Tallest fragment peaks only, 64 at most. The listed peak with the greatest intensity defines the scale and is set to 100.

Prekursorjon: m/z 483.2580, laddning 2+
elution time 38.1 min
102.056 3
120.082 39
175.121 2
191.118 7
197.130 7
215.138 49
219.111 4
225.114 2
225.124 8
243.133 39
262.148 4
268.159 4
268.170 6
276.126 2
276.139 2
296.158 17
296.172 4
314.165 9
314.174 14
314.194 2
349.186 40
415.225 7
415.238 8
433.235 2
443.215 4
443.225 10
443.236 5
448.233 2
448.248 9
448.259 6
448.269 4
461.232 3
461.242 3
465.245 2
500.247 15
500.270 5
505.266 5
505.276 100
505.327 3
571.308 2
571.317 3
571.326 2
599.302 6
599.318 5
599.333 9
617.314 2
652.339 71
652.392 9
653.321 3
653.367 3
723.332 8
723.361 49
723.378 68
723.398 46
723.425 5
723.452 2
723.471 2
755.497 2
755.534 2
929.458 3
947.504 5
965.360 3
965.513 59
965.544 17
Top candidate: ELAFGVSSR
Confidence in the match: 99%
Close rivals: -
Chemical formula: C42H68N12O14; Calculated monoisotopic mass: 964.4978 Da; Precursor error: +3.8 ppm; Backbone bonds with an ion: 7 of 8; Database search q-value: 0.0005; Precursor neutral mass: 964.501 Da; Order taken from the database: E1-L2
Ion assignments:
- y5, 505.276
- y6, 652.339
- y7, 723.378
- p, 965.513
- a2, 215.138
- y3, 349.186
- immonium F, 120.082
- b2, 243.133
- b3-H2O, 296.158
- b5-H2O, 500.247
- b3, 314.174
- b4-H2O, 443.225
- y4, 448.248
- b2-H2O, 225.124
- b6-H2O, 599.318
- y2, 262.148
- b4, 461.242
- a1, 102.056
- y1, 175.121

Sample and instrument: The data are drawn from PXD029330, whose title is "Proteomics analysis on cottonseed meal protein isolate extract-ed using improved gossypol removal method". Taxonomy: Gossypium hirsutum. The sample: material: cottonseed meal protein isolate; treatment: gossypol removal (phosphoric acid in ethanol). Cleaved with trypsin. These spectra were measured on TripleTOF 6600.